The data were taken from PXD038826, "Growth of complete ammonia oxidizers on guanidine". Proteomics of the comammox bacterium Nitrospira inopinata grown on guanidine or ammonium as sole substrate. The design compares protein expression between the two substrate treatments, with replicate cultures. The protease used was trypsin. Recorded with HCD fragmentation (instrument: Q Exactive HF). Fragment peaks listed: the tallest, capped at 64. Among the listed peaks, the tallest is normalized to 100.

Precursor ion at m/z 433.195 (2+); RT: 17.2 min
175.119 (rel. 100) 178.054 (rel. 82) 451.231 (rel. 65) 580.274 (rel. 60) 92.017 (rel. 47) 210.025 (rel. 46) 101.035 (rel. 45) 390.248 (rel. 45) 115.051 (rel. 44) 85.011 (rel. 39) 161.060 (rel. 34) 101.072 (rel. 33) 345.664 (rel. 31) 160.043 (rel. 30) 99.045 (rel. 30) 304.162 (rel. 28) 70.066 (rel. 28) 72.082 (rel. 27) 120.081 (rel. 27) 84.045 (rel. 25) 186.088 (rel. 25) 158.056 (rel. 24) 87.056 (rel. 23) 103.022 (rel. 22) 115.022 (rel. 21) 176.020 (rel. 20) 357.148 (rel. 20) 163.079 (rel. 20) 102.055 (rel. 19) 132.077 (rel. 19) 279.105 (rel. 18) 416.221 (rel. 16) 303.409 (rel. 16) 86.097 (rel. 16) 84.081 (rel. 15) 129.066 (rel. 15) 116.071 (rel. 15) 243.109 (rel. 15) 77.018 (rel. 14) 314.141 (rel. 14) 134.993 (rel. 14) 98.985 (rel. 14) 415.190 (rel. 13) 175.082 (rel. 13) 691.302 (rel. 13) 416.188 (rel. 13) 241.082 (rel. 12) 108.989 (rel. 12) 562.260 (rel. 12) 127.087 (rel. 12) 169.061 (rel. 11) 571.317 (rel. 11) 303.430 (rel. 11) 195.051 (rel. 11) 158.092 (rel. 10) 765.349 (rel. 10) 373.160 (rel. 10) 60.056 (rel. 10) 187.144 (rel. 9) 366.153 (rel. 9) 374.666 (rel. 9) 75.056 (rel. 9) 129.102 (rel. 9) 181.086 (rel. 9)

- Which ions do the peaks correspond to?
  175.119 = y_1, 304.162 = y_2, 451.231 = y_3, 580.274 = y_4, 765.349 = y_6, 101.035 = b_1, 158.056 = b_2, 158.092 = y_1-NH3, 562.260 = y_4-H2O, 691.302 = y_5-NH3, 345.664 = y_5-H2O²⁺, 374.666 = y_6-NH3²⁺, 84.045 = imm(E-H2O), 101.072 = imm(Q), 102.055 = imm(E), 120.081 = imm(F)

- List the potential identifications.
  (carb)-GGQEFER
Confidence in the match: 85%

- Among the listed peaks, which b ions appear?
  b1 and b2.